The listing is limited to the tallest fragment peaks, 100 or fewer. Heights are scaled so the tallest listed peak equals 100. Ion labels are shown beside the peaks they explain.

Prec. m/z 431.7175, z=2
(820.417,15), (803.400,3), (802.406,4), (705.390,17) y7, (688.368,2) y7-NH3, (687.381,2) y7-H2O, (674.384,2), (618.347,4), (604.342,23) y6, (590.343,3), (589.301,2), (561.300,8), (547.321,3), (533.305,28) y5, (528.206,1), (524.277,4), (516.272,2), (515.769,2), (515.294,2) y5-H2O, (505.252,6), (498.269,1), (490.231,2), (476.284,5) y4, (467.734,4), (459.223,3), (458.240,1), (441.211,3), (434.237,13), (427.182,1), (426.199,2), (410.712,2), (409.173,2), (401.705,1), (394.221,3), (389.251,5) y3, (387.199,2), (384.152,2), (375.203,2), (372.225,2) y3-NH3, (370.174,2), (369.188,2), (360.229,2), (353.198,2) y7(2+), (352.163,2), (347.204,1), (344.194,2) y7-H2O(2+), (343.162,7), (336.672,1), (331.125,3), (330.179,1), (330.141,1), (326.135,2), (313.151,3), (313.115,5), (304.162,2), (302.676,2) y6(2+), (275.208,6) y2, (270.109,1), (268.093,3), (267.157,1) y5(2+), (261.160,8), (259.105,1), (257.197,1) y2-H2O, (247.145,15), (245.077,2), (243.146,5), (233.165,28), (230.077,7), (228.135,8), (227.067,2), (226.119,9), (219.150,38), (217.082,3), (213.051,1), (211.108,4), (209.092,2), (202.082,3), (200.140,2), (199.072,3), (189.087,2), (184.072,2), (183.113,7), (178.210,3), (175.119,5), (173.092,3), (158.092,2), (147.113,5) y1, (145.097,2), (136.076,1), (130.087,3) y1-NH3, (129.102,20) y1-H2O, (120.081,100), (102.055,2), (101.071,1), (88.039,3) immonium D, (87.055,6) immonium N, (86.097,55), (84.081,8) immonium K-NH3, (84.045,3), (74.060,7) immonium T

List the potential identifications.
(ac)-DTAGSNKK
Estimated probability: 99%
Alternatives: -

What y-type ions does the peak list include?
y1, y2, y3, y4, y5, y6 and y7.

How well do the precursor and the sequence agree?
The deviation from the calculated m/z of 431.7169 is +1.4 ppm.

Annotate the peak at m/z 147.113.
What appears at m/z 147.113 is y1, namely the last residue (K), charge 1+.